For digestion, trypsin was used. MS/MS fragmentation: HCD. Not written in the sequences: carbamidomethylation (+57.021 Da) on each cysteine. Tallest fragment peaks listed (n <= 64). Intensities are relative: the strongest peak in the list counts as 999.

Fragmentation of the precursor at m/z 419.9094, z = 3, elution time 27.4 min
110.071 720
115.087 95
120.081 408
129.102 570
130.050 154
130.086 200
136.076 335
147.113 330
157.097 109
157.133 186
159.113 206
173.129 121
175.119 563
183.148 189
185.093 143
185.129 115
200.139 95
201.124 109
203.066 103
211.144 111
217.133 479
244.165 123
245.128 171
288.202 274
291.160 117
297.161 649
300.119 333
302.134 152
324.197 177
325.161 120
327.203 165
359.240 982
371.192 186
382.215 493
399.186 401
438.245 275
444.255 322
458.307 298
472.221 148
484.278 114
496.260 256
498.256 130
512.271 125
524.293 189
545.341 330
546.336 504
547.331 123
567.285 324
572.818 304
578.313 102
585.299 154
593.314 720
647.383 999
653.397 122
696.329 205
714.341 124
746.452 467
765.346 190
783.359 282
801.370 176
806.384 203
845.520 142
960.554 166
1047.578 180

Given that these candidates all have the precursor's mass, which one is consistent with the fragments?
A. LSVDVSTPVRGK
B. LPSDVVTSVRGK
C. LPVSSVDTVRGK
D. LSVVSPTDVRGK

B

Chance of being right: 0.99
Peak identities: 147.113 y1 | 546.336 y5 | 647.383 y6 | 324.197 y6^2 | 746.452 y7 | 845.520 y8 | 960.554 y9 | 1047.578 y10 | 524.293 y10^2 | 572.818 y11^2 | 382.215 y11^3 | 211.144 b2 | 512.271 b5 | 129.102 y1-H2O | 130.086 y1-NH3 | 183.148 a2 | 484.278 a5 | 300.119 internal-PSD | 302.134 internal-SDV | 399.186 internal-PSDV | 444.255 internal-TSVR | 498.256 internal-PSDVV
Likely also present: EGRLEESVALR (3+, m/z 420.23): 175.119 y1 | 288.202 y2 | 359.240 y3 | 458.307 y4 | 545.341 y5 | 585.299 b5 | 714.341 b6 | 801.370 b7